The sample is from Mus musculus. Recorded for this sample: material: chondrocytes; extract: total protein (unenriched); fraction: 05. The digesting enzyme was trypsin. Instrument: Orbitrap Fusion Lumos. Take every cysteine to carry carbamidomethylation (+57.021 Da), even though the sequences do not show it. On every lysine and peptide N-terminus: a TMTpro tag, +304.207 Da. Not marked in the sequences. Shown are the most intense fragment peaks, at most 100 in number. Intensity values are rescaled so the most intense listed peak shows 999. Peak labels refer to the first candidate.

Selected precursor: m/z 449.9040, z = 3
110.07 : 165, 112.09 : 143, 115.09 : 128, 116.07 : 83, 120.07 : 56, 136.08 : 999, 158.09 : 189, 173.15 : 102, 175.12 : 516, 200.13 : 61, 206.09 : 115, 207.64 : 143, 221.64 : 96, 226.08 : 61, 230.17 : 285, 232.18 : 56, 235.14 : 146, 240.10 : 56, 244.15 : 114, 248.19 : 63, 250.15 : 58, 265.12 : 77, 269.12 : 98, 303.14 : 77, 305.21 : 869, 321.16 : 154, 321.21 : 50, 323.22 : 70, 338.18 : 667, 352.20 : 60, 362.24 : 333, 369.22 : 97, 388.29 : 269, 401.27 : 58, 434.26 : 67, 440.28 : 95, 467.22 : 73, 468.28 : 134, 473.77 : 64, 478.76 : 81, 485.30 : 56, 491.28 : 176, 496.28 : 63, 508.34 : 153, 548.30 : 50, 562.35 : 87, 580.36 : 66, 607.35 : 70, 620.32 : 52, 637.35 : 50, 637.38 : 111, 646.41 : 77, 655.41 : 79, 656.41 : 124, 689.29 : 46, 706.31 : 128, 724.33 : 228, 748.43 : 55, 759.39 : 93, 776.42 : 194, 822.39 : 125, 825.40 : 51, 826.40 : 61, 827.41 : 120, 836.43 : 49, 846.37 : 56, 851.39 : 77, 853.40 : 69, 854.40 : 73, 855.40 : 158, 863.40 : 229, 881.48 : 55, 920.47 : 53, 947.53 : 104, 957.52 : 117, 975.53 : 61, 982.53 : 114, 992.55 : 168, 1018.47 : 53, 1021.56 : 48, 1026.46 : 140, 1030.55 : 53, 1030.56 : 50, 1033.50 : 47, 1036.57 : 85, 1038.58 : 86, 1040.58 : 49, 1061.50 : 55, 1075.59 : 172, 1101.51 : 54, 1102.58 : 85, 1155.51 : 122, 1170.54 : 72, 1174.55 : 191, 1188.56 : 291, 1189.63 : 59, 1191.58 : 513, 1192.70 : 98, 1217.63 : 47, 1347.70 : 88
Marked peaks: y1 +R (175.12); y2 +Y (338.18); y3 +E (467.22); y5 +EQ (724.33); b1 +Y (468.28); b4 +REQ (881.48); y1-17 (158.09); y2-17 (321.16); y5-18 (706.31); y6-17 (863.40); b2-17 (607.35); a1 (440.28); prec (1347.70); imm R-17 (112.09); imm Y (136.08); tag ion (305.21)
Interpretation: YREQEYR, probability 0.98
Modifications: only the fixed ones | Chemical formula: C53[13C]7H91N15[15N]2O18 | Calculated mass: 1346.6904 Da | Share of listed intensity explained: 35% | Bond coverage: 5 of 6 | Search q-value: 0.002 | Species: Mus musculus | Precursor neutral mass: 1346.690 Da | Residues the ladder does not order: E3-Q4